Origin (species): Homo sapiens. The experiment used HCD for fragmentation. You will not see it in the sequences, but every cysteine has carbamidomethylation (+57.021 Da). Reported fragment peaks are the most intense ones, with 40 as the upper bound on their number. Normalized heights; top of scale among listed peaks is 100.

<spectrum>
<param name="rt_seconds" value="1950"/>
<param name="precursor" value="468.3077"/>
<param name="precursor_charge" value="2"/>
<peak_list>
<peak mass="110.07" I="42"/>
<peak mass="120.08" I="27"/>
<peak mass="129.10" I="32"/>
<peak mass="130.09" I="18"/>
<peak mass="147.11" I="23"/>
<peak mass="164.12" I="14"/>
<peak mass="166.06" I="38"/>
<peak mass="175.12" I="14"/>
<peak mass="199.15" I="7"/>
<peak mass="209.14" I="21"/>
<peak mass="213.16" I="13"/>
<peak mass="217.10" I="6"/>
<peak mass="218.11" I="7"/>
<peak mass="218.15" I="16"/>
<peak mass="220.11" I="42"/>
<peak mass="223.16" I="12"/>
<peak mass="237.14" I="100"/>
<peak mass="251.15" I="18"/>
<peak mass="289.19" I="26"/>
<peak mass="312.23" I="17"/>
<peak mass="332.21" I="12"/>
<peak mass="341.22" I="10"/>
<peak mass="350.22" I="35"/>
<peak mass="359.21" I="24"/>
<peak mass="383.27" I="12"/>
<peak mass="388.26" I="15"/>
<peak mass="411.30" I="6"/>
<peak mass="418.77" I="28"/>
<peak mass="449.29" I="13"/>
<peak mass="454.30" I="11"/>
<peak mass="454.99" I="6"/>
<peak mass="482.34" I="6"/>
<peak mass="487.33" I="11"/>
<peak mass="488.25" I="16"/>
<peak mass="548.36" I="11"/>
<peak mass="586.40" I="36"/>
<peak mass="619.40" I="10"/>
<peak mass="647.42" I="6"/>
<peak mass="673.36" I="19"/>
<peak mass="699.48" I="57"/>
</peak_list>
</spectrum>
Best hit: VHLVVVAAK
Assignment confidence: 99%
PTMs: none
Calculated monoisotopic mass: 934.5964 Da
Bonds covered: 8 of 8
Protein: Uncharacterized protein KIAA2013 (KIAA2013, Q8IYS2)
Stretches of unproven order: none
What each peak is: y1 147.11 | y2 218.15 | y3 289.19 | y4 388.26 | y5 487.33 | y6 586.40 | y7 699.48 | y8^2 418.77 | b2 237.14 | b3 350.22 | b4 449.29 | b5 548.36 | b6 647.42 | y1-18 129.10 | y1-17 130.09 | b3-18 332.21 | a2 209.14 | int VV 199.15 | int LV 213.16 | int HL-28 223.16 | int HL 251.15 | int LVV 312.23 | int LVVV 411.30 | immonium H 110.07